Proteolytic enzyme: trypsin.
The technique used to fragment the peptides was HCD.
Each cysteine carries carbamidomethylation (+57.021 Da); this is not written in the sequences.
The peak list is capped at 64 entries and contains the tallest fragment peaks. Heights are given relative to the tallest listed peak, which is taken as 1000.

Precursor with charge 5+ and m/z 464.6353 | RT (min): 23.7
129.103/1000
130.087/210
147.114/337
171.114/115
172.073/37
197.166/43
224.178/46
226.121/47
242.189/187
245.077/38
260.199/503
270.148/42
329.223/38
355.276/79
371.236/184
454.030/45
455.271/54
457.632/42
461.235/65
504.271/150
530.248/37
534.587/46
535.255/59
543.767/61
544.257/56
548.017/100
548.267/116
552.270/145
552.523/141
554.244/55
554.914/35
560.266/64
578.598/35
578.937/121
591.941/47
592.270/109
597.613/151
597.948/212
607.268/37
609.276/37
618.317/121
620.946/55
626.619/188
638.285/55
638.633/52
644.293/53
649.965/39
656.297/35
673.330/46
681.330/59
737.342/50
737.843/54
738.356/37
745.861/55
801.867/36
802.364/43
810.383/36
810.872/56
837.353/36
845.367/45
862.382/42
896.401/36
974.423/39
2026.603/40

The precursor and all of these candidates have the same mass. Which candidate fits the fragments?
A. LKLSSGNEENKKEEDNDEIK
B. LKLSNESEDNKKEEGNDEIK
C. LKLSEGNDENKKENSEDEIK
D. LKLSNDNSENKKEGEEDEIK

A, peptide LKLSSGNEENKKEEDNDEIK.

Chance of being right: 99%
Peaks accounted for: 129.103 y1-H2O, 130.087 y1-NH3, 147.114 y1, 172.073 GN internal, 224.178 b2-H2O, 242.189 b2, 245.077 ED internal, 260.199 y2, 329.223 KLS internal, 355.276 b3, 371.236 y3-H2O, 461.235 parent-NH3^5, 504.271 y4, 560.266 y9++, 578.598 y14+++, 597.613 y15+++, 597.948 y15+++ 13C, 618.317 y5, 626.619 y16+++, 681.330 y11++, 737.342 y12-NH3++, 737.843 y12-NH3++ 13C, 745.861 y12++, 801.867 y13-NH3++, 802.364 y13-NH3++ 13C, 810.383 y13++, 845.367 y7-NH3, 862.382 y7, 974.423 y17-NH3++